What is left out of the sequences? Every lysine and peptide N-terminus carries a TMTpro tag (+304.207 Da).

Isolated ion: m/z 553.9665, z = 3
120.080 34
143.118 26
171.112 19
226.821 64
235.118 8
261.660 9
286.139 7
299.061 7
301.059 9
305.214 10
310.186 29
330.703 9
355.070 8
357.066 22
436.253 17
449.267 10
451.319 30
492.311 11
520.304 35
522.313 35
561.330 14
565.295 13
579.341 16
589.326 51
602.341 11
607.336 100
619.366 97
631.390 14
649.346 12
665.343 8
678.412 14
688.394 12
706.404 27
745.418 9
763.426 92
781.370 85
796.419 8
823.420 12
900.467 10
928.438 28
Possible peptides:
  METDFLPPHLR - confident, 99%
Error: +0.1 ppm
Share of listed intensity explained: 36%
Protein: Biopterin-dependent aromatic amino acid hydroxylase family profile domain-containing protein (Bd3537, Q6MHK4)
Measured neutral mass: 1658.878 Da
Annotated peaks: y5 at 619.366, b4 at 781.370, y4 at 522.313, immonium F at 120.080, y5(2+) at 310.186, b5 at 928.438, b1 at 436.253, b2 at 565.295, y5-17 at 602.341, intact tag at 305.214, y4(2+) at 261.660

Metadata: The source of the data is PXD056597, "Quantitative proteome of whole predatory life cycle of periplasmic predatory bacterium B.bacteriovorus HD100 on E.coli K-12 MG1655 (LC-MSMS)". The sample was obtained from Bdellovibrio bacteriovorus HD100. Recorded for this sample: strain: HD100 and K-12 MG1655; material: cell pellet; genotype: wild type; medium: Ca/HEPES buffer. Peptides were produced with trypsin as the protease. The peptides were measured on Orbitrap Fusion Lumos.